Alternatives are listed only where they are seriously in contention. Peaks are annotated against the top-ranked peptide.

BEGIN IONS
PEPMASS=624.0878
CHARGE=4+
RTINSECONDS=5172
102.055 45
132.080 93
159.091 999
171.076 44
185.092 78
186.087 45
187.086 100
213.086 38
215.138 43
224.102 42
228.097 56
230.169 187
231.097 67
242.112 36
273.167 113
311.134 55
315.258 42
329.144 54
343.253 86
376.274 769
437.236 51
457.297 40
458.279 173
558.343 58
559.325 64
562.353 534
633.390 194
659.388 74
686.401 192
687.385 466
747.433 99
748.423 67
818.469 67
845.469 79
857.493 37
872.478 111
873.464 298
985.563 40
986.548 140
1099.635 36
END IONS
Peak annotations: 376.27 is y1 +K(tmt), 562.35 is y2 +W, 633.39 is y3 +A, 747.43 is y4 +N, 818.47 is y5 +A, 343.25 is b1 +(tmt)-I, 458.28 is b2 +N(deam), 559.33 is b3 +T, 687.39 is b4 +Q, 873.46 is b5 +W, 986.55 is b6 +L, 1099.64 is b7 +L, 273.17 is y2-NH3 2+, 315.26 is a1, 659.39 is a4, 845.47 is a5, 186.09 is int. AN, 213.09 is int. TE-H2O, 215.14 is int. LT, 231.10 is int. TE, 102.06 is Imm-E, 159.09 is Imm-W, 230.17 is intact tag
Plausible peptides: {"(tmt)-IN(deam)TQWLLTSGTTEANAWK(tmt)": "fair, 80%", "(tmt)-INTQ(deam)WLLTSGTTEANAWK(tmt)": "speculative, 15%"}
These differ only in where the modification sits.
Precursor neutral mass: 2492.322 Da

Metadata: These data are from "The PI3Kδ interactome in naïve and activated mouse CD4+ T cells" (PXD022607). The material is from Mus musculus. The sample: material: CD4+ T cell blasts; extract: streptavidin affinity purification; mixed: p110δ-AviTag vs control pull-down, unstimulated vs TCR-stimulated. Enzymatic digestion was performed using trypsin. Instrument: Q Exactive Plus, HCD.